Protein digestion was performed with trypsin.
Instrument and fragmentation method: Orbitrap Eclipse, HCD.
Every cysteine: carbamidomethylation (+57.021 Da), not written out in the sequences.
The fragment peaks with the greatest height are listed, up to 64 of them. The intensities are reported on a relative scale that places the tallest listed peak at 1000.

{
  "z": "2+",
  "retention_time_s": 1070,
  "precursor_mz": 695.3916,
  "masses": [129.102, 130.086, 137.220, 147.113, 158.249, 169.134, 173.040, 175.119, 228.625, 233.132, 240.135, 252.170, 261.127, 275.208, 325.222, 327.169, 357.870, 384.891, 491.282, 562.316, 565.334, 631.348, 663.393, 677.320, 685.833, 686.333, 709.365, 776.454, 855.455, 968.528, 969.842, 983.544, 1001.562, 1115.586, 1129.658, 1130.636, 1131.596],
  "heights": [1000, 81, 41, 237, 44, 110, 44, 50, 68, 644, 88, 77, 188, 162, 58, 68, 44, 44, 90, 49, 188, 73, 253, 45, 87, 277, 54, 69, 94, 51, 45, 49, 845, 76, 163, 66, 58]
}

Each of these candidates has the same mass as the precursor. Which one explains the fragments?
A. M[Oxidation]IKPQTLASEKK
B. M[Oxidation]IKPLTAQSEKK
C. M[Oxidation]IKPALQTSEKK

A: M[Oxidation]IKPQTLASEKK.

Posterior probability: 0.99
Fragment assignments: [(129.10, "y1-H2O"), (130.09, "y1-NH3"), (147.11, "y1"), (233.13, "a2"), (261.13, "b2"), (275.21, "y2"), (325.22, "b3-CH4SO"), (327.17, "internal PQT"), (491.28, "y4"), (562.32, "y5"), (565.33, "y10^2"), (663.39, "prec-CH4SO^2"), (776.45, "y7"), (968.53, "b9-H2O"), (983.54, "y9-H2O"), (1001.56, "y9"), (1115.59, "b10"), (1129.66, "y10")]